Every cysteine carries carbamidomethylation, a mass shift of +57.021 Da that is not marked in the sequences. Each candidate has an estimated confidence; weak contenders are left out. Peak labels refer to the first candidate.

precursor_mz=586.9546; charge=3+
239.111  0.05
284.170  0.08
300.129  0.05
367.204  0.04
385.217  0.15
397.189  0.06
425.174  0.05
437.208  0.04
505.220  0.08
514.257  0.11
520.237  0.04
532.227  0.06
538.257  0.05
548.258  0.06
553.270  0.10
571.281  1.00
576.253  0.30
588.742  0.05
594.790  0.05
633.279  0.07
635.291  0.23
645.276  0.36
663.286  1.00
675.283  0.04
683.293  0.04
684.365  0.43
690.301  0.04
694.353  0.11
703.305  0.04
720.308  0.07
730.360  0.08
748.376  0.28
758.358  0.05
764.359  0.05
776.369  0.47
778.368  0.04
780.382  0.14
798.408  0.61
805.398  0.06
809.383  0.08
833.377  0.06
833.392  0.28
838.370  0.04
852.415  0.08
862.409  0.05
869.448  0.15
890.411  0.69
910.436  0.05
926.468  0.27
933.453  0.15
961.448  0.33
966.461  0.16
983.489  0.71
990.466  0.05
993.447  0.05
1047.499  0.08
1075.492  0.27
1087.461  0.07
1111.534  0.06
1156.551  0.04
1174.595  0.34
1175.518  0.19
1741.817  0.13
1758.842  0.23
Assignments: [(284.170, "y2 +HK"), (385.217, "y3 +T"), (514.257, "y4 +E"), (571.281, "y5 +G"), (684.365, "y6 +L"), (798.408, "y7 +N"), (869.448, "y8 +A"), (926.468, "y9 +G"), (983.489, "y10 +G"), (758.358, "y15^2"), (505.220, "b4"), (576.253, "b5 +A"), (663.286, "b6 +S"), (776.369, "b7 +L"), (833.392, "b8 +G"), (890.411, "b9 +G"), (961.448, "b10 +A"), (1075.492, "b11 +N"), (594.790, "b12^2 +L"), (367.204, "y3-18"), (553.270, "y5-18"), (852.415, "y8-17"), (966.461, "y10-17"), (645.276, "b6-18"), (548.258, "a5"), (635.291, "a6"), (748.376, "a7"), (805.398, "a8"), (933.453, "a10"), (1047.499, "a11"), (1758.842, "prec"), (239.111, "int. TH"), (300.129, "int. GGAN"), (425.174, "int. GETH")]
Proposed peptide: SRCTASLGGANLGETHK (0.99)
Mods: only the fixed ones; Chemical formula: C70H119N25O26S; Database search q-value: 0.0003; Protein's organism: Mus musculus; Neutral mass: 1757.842 Da

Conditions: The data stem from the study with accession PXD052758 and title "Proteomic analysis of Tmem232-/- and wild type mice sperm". Species sampled: Mus musculus. Sample details: material: sperm from caudal epididymis; time: 8 weeks old; multiplexed genotypes: Tmem232 knockout and wild type. Protein digestion was performed with trypsin. Instrument for these spectra: timsTOF Pro. Fragments with a clear isotope pattern were recalculated as singly charged ions.